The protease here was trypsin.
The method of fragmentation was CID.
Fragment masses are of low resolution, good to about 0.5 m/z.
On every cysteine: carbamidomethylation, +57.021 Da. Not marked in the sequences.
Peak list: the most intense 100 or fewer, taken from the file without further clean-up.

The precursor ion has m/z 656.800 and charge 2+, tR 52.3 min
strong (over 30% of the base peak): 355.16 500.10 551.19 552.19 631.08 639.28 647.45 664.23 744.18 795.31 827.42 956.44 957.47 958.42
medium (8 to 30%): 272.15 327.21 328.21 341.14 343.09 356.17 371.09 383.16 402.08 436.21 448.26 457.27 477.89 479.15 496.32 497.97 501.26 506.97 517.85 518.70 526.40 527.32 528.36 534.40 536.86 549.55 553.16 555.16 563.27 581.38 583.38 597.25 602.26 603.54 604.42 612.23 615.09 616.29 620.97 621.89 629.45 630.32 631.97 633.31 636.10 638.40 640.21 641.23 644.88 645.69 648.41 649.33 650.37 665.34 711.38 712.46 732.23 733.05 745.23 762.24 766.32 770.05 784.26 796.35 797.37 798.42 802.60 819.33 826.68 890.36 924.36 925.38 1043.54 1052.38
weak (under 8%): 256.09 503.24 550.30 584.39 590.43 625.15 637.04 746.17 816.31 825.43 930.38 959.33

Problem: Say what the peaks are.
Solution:
y4 436.21
y5 551.19
y6 664.23
y7 795.31
y8 924.36
y9 1052.38
b6 762.24
b3-H2O 371.09
b4-H2O 500.10
b5-H2O 631.08
b6-H2O 744.18
parent-H2O 2+ 647.45
b4-H2O isotope 501.26
y5 isotope 552.19
b5-H2O isotope 631.97
y6 isotope 665.34
y7 isotope 796.35

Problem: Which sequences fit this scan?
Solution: EMQEMIDFAAK
Posterior probability: 99%
Next best: -

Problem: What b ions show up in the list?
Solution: b6.

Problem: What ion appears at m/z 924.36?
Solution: The identity of the m/z 924.36 peak is y8: the last 8 residues (EMIDFAAK), charge 1+.

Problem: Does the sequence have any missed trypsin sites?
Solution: None were missed.